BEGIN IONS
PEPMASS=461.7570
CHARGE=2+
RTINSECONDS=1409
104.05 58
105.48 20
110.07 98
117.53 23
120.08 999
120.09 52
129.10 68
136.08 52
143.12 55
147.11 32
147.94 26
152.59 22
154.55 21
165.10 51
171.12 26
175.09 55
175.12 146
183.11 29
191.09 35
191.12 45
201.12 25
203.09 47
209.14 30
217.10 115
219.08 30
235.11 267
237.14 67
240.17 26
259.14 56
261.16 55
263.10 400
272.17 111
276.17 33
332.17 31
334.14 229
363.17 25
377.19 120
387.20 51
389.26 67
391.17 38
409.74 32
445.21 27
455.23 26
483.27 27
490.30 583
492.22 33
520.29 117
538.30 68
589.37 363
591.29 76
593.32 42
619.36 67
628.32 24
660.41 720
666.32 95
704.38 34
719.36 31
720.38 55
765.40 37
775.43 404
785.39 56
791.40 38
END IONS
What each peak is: immonium F (120.08), y1 (175.12), internal-VT-H2O (183.11), internal-VT (201.12), a2 (235.11), y2-NH3 (259.14), b2 (263.10), y2 (276.17), b3 (334.14), y3 (389.26), y4 (490.30), y5 (589.37), y6 (660.41), y7 (775.43)
Call: FDAVTLTR (0.99)
Modified residues: none
Calculated monoisotopic mass: 921.4920 Da
Precursor error: +8.1 ppm
Protein match: Peptidase M16 (C3Y92_01585, A0A4P6HFW0)
Protein positions: 584-591

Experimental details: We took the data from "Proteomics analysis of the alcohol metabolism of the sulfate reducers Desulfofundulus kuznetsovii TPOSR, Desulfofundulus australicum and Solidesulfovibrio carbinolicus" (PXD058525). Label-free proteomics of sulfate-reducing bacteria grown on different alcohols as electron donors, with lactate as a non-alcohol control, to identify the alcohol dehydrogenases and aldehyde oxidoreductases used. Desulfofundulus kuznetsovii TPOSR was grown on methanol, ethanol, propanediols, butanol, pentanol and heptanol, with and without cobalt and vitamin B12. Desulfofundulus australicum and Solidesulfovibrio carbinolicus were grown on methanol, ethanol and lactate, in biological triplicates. The sample: material: cells; genotype: wild type; treatment: electron donor: methanol; dose: 20 mM; medium: sulfate basal medium with cobalt and vitamin B12; time: mid-exponential phase. Digestion was done with trypsin. The mass spectrometer used was Orbitrap Exploris 480, with HCD as the fragmentation method.